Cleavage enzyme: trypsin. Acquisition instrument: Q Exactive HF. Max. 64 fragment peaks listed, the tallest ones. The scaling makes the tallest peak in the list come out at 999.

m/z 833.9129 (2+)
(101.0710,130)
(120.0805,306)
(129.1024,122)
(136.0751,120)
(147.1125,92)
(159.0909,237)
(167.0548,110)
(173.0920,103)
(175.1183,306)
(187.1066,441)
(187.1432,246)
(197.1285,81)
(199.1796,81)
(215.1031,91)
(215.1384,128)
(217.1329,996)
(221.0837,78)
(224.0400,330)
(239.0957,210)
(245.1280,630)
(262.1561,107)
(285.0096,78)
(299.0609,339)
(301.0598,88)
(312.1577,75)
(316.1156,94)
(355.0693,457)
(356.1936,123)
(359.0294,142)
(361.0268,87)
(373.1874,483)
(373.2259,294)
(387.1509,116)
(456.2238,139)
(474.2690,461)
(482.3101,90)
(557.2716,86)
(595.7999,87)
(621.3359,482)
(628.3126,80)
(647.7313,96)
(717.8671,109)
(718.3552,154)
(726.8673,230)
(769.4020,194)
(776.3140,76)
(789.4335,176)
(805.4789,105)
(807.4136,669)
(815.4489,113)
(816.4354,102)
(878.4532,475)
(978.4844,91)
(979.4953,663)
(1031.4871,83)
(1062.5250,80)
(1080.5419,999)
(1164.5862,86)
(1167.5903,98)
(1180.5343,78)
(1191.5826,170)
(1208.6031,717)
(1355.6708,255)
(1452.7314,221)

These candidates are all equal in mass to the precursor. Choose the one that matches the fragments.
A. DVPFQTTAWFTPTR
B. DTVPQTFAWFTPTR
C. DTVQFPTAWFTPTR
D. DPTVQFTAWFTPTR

A, DVPFQTTAWFTPTR.

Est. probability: 0.99
Fragment assignments: 1080.5419: y9 | 217.1329: PF-CO internal | 1208.6031: y10 | 807.4136: y6 | 979.4953: y8 | 245.1280: PF internal | 373.1874: PFQ internal | 621.3359: y5 | 878.4532: y7 | 474.2690: y4 | 187.1066: a2 | 120.0805: imm F | 175.1183: y1 | 373.2259: y3 | 1355.6708: y11 | 159.0909: imm W | 726.8673: y12++ | 1452.7314: y12 | 1191.5826: y10-NH3 | 718.3552: y12-NH3++ | 101.0710: imm Q | 356.1936: y3-NH3 | 717.8671: y12-H2O++ | 173.0920: TA internal | 215.1031: b2 | 595.7999: y10-H2O++ | 197.1285: VP internal | 1062.5250: y9-H2O | 312.1577: b3